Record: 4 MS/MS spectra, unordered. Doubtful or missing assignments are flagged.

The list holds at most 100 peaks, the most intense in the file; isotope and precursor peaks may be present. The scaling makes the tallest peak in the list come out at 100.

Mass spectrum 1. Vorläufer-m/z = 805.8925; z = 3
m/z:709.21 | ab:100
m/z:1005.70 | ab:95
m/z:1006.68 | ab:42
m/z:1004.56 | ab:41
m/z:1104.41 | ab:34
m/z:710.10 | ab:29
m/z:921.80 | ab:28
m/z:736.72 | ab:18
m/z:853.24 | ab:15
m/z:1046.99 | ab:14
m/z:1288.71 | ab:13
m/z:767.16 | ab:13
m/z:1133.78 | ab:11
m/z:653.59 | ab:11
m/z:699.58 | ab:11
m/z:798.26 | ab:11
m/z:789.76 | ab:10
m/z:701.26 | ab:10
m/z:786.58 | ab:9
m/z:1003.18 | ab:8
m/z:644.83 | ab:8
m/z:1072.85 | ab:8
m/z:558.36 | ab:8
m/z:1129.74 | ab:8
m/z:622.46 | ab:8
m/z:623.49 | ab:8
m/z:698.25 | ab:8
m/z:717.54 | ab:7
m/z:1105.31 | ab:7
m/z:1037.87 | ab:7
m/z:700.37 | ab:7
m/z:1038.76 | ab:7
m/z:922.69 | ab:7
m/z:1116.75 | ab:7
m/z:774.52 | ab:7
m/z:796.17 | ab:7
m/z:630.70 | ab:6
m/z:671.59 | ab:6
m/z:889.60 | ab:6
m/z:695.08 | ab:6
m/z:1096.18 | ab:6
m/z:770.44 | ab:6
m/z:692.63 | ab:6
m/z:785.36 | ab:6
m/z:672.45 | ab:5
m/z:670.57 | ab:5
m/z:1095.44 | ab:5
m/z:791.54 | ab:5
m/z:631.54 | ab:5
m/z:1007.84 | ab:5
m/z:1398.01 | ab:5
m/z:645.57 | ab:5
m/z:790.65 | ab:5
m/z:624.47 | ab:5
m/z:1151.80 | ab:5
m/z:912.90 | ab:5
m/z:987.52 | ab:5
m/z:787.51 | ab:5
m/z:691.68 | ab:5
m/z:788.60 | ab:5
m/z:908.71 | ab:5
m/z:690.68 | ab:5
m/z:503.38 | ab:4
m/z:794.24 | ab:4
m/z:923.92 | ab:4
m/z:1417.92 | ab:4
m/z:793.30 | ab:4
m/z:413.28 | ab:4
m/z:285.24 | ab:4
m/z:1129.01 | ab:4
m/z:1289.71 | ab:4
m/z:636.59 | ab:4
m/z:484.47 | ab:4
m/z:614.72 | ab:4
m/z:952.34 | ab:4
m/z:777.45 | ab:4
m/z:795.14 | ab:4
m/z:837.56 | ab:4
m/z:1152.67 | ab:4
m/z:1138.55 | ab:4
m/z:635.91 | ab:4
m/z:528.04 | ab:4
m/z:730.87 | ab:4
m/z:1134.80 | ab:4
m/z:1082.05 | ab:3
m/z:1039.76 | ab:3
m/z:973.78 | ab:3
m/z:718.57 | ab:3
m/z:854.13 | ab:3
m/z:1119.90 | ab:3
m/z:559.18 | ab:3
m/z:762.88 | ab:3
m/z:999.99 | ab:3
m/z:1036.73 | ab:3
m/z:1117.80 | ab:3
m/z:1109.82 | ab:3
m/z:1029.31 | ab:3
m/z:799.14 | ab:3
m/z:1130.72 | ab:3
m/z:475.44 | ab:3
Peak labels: none
Possible identities: no reliable match

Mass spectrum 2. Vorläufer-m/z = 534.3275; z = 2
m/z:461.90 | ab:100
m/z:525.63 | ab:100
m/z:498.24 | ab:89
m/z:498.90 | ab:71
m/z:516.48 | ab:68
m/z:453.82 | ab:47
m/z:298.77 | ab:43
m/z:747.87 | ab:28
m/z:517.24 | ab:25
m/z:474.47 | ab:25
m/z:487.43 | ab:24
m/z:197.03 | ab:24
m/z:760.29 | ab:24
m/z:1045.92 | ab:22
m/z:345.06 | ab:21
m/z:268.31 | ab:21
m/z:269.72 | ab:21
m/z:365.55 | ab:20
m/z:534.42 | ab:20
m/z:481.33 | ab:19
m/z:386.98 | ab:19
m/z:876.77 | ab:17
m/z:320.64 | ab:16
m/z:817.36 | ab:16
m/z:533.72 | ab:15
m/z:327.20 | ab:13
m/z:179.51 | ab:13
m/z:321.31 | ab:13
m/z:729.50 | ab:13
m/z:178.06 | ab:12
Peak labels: none
Possible identities: unidentified

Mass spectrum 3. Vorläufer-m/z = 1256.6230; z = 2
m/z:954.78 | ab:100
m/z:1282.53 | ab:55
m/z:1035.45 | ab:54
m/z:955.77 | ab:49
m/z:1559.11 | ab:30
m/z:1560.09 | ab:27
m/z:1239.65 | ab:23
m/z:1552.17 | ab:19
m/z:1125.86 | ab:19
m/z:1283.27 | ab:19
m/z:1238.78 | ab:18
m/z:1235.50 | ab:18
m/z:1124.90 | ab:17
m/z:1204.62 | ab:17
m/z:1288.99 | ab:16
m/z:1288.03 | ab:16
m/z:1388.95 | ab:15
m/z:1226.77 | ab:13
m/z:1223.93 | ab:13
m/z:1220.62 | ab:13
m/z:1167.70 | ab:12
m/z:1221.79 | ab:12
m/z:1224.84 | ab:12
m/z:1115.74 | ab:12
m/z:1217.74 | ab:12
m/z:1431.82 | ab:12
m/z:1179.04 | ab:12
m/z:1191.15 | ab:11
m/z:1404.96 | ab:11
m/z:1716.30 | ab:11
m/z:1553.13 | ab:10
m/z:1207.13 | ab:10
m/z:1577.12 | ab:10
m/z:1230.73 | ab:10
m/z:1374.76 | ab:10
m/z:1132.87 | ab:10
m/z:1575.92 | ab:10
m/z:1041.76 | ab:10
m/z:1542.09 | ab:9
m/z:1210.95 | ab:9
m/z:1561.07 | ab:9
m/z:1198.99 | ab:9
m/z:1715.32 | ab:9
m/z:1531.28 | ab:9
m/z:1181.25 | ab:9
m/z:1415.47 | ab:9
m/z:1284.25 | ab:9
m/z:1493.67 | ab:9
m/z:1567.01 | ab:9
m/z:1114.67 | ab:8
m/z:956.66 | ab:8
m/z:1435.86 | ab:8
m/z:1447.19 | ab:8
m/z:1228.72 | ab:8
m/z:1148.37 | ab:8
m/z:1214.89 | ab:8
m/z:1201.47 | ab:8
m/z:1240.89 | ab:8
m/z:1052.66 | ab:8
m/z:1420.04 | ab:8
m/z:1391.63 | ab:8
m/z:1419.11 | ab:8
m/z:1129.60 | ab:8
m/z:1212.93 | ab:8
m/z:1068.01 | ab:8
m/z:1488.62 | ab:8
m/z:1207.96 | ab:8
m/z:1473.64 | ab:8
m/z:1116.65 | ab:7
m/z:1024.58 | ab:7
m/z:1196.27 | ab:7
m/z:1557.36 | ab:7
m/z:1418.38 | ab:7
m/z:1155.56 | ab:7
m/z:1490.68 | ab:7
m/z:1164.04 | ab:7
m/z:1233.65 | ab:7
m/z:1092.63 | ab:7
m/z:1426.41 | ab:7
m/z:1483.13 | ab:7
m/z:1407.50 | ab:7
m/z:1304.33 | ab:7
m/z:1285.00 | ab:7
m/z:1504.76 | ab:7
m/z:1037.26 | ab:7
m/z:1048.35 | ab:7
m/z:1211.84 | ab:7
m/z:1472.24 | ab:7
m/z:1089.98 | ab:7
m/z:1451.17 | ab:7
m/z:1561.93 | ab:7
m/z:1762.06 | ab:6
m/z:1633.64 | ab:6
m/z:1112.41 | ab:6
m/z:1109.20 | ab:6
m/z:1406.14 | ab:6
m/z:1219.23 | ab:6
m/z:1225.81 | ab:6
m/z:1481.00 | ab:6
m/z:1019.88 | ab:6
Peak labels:
954.78: y(8)
1035.45: y(17)++
955.77: y(8) 13C
1559.11: b(13)
1560.09: b(13) 13C
1552.17: y(13)
1124.90: y(10)
1288.03: y(11)
1388.95: b(11)
1716.30: y(14) 13C
1553.13: y(13) 13C
1715.32: y(14)
1068.01: y(9)
1451.17: y(12)
Possible identities:
- SQDIPQEYTYYGIPSPWLQVK 50%

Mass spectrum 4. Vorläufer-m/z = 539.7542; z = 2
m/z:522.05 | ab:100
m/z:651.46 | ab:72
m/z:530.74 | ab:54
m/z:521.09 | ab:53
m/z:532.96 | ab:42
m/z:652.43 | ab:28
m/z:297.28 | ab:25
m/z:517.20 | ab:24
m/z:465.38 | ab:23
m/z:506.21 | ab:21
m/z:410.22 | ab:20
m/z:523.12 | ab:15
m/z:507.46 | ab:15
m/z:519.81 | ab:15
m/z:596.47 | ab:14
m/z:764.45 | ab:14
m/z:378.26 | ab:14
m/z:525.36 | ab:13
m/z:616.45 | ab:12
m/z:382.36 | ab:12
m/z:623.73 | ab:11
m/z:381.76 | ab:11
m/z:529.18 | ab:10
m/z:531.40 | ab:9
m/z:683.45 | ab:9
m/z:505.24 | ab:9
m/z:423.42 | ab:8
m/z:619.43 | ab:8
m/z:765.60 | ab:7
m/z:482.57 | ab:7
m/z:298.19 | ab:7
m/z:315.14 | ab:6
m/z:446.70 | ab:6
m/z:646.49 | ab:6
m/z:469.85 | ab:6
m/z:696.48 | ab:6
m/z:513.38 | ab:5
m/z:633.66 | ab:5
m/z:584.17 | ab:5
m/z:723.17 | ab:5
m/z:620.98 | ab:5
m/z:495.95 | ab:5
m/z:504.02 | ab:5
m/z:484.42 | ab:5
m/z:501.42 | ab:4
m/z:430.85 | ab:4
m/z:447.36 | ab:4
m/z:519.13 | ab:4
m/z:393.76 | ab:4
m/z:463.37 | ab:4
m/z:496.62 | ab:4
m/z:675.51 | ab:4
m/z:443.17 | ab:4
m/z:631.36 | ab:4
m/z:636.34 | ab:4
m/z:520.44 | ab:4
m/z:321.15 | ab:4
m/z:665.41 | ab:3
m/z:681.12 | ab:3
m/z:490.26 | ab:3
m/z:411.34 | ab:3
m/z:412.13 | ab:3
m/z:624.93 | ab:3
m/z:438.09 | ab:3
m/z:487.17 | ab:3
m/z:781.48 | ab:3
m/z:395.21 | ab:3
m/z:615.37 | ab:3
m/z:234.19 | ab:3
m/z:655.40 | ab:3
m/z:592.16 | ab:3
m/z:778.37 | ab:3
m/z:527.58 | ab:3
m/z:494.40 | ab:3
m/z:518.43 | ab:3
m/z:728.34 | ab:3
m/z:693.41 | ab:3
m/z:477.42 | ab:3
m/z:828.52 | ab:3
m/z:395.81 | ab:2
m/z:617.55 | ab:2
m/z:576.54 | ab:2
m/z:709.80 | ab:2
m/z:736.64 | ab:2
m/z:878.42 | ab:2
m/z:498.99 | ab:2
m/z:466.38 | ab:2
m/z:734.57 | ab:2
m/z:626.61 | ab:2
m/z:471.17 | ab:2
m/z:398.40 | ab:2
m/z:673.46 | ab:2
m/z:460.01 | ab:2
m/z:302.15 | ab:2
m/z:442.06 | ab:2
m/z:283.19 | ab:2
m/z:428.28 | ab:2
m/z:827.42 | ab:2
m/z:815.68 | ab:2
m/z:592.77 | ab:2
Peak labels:
651.46: y(7)
530.74: p-H2O++
652.43: y(7) 13C
297.28: b(3)-H2O
465.38: y(5)
410.22: b(4)-H2O
596.47: b(6)-H2O
764.45: y(8)
378.26: y(4)
525.36: b(5)-H2O
683.45: b(7)-H2O
765.60: y(8) 13C
315.14: b(3)
234.19: y(2)
466.38: y(5) 13C
428.28: b(4)
827.42: b(9)-H2O
Possible identities:
- EGQIDASGSSK 95%
Mass error: +0.0 ppm | Intensity explained: 34% | Bonds covered: 5 of 10 | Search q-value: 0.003 | Taxon: Selaginella moellendorffii | Order not fixed by the main ion series: E1-Q3, D5-A6, G8-S9, S10-K11

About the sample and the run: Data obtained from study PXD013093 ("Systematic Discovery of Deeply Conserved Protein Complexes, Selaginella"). Sample from Selaginella moellendorffii. Digestion was done with trypsin. The measurements were made on Orbitrap Fusion Lumos. MS2 resolution: low (0.5 m/z tolerance).